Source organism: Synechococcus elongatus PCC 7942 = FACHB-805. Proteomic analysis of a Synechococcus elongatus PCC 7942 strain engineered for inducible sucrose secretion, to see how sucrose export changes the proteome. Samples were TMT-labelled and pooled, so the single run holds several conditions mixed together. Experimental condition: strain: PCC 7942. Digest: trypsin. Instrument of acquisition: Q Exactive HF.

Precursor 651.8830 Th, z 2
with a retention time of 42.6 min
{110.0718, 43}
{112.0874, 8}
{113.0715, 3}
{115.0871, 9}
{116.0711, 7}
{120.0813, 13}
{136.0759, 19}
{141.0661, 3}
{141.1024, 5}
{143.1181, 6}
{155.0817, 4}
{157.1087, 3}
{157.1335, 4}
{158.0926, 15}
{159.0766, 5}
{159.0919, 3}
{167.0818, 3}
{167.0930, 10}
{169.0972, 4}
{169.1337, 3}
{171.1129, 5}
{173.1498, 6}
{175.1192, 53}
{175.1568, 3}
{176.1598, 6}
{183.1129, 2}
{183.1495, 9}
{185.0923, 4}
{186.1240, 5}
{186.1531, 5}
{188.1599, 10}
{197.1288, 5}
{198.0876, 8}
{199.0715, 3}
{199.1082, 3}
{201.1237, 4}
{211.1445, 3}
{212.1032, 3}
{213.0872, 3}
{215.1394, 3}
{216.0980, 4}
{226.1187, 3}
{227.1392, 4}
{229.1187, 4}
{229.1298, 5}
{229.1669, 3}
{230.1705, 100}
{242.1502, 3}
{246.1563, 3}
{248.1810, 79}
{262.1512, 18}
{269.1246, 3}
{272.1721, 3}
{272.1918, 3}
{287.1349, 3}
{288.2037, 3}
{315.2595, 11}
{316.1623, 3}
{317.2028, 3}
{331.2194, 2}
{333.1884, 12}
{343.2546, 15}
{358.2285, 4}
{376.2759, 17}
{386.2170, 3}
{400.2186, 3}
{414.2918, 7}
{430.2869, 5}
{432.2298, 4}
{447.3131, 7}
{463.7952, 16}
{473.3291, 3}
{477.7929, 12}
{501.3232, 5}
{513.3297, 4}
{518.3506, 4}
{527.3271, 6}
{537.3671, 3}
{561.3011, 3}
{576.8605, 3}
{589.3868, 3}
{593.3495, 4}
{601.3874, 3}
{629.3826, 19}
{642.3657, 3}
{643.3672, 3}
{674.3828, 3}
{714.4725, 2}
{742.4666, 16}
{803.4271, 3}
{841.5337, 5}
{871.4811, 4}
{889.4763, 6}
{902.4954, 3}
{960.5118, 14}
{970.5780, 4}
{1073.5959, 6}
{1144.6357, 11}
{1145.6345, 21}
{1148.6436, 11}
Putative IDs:
1. [TMT6plex]-LASQIVESAR | confident, 99%
Mods: a TMT 6/10/11-plex tag on the N-terminus | Elemental formula: C53[13C]4H100N15[15N]O18 | Monoisotopic mass: 1301.7506 Da | Bonds covered: 9 of 9 | Source protein: Bifunctional protein PyrR (pyrR, Q31NM0) | Taxon: Synechococcus elongatus | Measured neutral mass: 1301.751 Da
Fragment assignments:
112.09  Imm-R-NH3
157.11  y1-H2O
158.09  y1-NH3
175.12  y1
229.13  y2-NH3
230.17  cleaved tag
246.16  y2
269.12  int. ASQ-H2O
287.13  int. ASQ
315.26  a1
316.16  y3-NH3
333.19  y3
343.25  b1
400.22  int. ASQI
414.29  b2
473.33  a3
501.32  b3
561.30  y5
601.39  a4
629.38  b4
643.37  precursor-NH3^2+
674.38  y6
714.47  a5
742.47  b5
841.53  b6
889.48  y8
960.51  y9
970.58  b7